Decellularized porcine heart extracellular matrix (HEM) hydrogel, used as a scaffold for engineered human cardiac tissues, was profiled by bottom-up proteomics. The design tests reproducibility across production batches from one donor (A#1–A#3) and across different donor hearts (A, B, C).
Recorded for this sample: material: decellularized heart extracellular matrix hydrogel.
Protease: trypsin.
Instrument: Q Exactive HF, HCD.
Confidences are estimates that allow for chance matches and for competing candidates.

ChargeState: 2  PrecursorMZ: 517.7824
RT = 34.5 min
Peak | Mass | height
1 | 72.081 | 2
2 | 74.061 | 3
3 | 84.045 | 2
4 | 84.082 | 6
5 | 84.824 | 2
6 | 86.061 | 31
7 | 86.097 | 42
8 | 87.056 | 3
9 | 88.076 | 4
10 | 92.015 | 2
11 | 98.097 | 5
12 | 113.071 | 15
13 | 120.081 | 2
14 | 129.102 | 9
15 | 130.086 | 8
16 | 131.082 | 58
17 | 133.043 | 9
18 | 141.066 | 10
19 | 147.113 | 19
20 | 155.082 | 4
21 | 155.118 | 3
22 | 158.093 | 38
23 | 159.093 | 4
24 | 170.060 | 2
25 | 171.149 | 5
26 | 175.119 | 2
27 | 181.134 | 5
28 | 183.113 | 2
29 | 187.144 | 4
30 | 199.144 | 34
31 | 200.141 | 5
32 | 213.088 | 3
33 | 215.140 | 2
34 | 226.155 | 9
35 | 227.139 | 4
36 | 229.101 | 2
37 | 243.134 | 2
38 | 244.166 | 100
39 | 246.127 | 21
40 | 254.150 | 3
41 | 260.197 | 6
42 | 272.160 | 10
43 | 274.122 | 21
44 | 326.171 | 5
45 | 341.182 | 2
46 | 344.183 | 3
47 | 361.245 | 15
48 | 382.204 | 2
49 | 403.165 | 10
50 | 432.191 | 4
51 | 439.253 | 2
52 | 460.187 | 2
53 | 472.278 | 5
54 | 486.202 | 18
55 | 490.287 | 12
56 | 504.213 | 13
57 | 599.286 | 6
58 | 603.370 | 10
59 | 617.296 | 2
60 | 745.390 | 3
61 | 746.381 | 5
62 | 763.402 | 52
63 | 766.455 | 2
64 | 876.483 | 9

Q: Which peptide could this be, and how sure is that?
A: (+57.02)-TIC(+57.02)IETIK - strong, 85%

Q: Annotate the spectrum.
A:
Imm-T 74.061
Imm-E-18 84.045
Imm-K-17 84.082
Imm-L/I 86.097
y1-18 129.102
y1-17 130.086
a1 131.082
Imm-C(cam) 133.043
y1 147.113
internal TI-28 187.144
internal TI 215.140
internal IE 243.134
a2 244.166
internal IC(+57.02)-28 246.127
b2-18 254.150
y2 260.197
b2 272.160
internal IC(+57.02) 274.122
internal IET-18 326.171
internal IET 344.183
y3 361.245
y6^2+ 382.204
internal C(+57.02)IE 403.165
b3 432.191
y4-18 472.278
y4 490.287
internal C(+57.02)IET 504.213
y5 603.370
y6-18 745.390
y6-17 746.381
y6 763.402
y7 876.483